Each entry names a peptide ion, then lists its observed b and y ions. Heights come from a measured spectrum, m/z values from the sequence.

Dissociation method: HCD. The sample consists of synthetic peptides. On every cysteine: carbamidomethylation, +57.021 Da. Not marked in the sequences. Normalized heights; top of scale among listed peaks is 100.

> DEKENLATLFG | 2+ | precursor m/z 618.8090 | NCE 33
-----
[223.11, 100] y2
[245.08, 6] b2
[336.19, 6] y3
[365.17, 6] b6^2
[373.17, 2] b3
[400.69, 8] b7^2
[451.22, 20] b8^2
[502.21, 6] b4
[616.26, 7] b5
[729.34, 16] b6
[800.38, 18] b7
[901.43, 34] b8
[1014.51, 24] b9
-----

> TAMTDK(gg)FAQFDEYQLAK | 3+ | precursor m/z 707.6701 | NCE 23
-----
[147.11, 7] y1
[173.09, 53] b2
[218.15, 10] y2
[304.13, 10] b3
[331.23, 6] y3
[405.18, 4] b4
[459.29, 4] y4
[490.73, 6] b8^2
[507.25, 9] y8^2
[520.21, 4] b5
[554.76, 9] b9^2
[571.28, 9] y9^2
[606.80, 4] y10^2
[622.36, 10] y5
[628.29, 6] b10^2
[680.33, 4] y11^2
[685.81, 3] b11^2
[750.33, 3] b12^2
[751.40, 13] y6
[762.35, 5] b6
[801.40, 8] y12^2
[858.92, 20] y13^2
[866.43, 39] y7
[895.89, 2] b14^2
[909.44, 61] y14^2
[952.43, 2] b15^2
[974.96, 100] y15^2
[980.45, 12] b8
[1010.48, 9] y16^2
[1013.49, 46] y8
[1108.51, 6] b9
[1141.55, 13] y9
[1212.59, 8] y10
[1359.66, 3] y11
-----

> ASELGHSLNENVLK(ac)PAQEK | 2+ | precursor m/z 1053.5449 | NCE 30
-----
[276.16, 3] y2
[404.21, 6] y3
[475.25, 6] y4
[572.30, 100] y5
[595.28, 11] b6
[682.32, 11] b7
[742.41, 18] y6
[795.40, 2] b8
[824.94, 2] y14^2
[853.45, 2] y15^2
[855.49, 7] y7
[909.44, 6] b9
[909.99, 3] y16^2
[1038.49, 6] b10
[1068.60, 3] y9
[1152.53, 3] b11
[1251.60, 9] b12
[1311.69, 2] y11
[1364.68, 11] b13
[1424.77, 2] y12
[1511.81, 8] y13
[1534.79, 17] b14
-----

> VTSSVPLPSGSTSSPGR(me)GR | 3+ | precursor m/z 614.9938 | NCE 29
-----
[201.12, 3] b2
[375.19, 2] b4
[474.26, 2] b5
[580.29, 11] y12^2
[636.84, 1] y13^2
[685.36, 100] y14^2
[734.90, 4] y15^2
[778.41, 5] y16^2
[821.93, 20] y17^2
[872.45, 3] y18^2
-----

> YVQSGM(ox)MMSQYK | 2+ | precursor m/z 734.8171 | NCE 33
-----
[147.11, 57] y1
[263.14, 74] b2
[310.18, 78] y2
[391.20, 28] b3
[394.18, 4] y6^2
[438.23, 19] y3
[467.70, 3] y7^2
[525.27, 100] y4
[603.75, 8] y10^2
[656.31, 55] y5
[787.35, 54] y6
[934.38, 11] y7
[991.40, 46] y8
[1078.44, 86] y9
[1206.50, 30] y10
-----

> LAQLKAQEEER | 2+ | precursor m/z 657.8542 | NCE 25
-----
[175.12, 18] y1
[185.13, 7] b2
[304.16, 35] y2
[313.19, 76] b3
[426.27, 34] b4
[433.20, 7] y3
[445.22, 6] y7^2
[501.76, 19] y8^2
[554.37, 8] b5
[562.25, 13] y4
[565.79, 68] y9^2
[601.31, 50] y10^2
[625.40, 14] b6
[690.31, 32] y5
[761.34, 100] y6
[889.44, 91] y7
[1002.52, 46] y8
[1011.55, 18] b9
[1130.58, 6] y9
-----

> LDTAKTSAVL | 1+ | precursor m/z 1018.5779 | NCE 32
-----
[229.12, 35] b2
[330.17, 68] b3
[401.20, 59] b4
[529.30, 49] b5
[618.38, 38] y6
[630.35, 100] b6
[717.38, 41] b7
[788.41, 94] b8
[790.47, 17] y8
[887.48, 76] b9
[905.49, 11] y9
-----